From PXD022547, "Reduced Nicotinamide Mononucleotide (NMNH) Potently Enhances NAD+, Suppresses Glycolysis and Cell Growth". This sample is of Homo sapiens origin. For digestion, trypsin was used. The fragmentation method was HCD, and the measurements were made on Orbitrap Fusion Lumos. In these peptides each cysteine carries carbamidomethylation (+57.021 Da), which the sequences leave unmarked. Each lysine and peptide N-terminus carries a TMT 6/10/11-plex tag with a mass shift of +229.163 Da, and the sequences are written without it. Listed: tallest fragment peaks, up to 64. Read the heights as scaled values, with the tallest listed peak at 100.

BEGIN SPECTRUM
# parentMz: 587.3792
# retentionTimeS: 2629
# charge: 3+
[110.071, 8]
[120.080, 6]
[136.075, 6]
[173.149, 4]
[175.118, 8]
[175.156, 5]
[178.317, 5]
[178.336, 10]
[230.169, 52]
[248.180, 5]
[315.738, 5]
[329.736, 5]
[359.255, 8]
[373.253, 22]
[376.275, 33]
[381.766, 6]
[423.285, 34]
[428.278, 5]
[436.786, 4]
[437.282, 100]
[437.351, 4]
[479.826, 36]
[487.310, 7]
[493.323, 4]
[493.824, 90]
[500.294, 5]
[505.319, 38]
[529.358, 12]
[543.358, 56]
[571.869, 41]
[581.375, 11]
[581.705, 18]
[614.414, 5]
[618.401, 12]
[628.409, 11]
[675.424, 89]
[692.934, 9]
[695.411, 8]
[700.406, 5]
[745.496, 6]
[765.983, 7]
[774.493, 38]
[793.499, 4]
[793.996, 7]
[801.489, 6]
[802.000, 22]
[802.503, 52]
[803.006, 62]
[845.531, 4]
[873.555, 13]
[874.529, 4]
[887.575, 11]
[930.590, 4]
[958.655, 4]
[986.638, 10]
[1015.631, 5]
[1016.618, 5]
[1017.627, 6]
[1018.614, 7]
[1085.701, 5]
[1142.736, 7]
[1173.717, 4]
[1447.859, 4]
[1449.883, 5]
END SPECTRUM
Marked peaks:
376.28  y_1
505.32  y_2
618.40  y_3
675.42  y_4
774.49  y_5
887.58  y_6
1015.63  y_7
329.74  b_2^2
745.50  b_3
373.25  b_3^2
873.56  b_4
437.28  b_4^2
986.64  b_5
493.82  b_5^2
1085.70  b_6
543.36  b_6^2
1142.74  b_7
571.87  b_7^2
628.41  b_8^2
692.93  b_9^2
487.31  y_2-H2O
428.28  b_4-H2O^2
581.38  parent-H2O^3
581.71  parent-NH3^3
230.17  intact tag
Proposed sequence: KASQLVGIEK
Chance of being right: 99%
Elemental formula: C71[13C]12H145N16[15N]3O21
Explained intensity: 63%
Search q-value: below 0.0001
Stretches of unproven order: K1-A2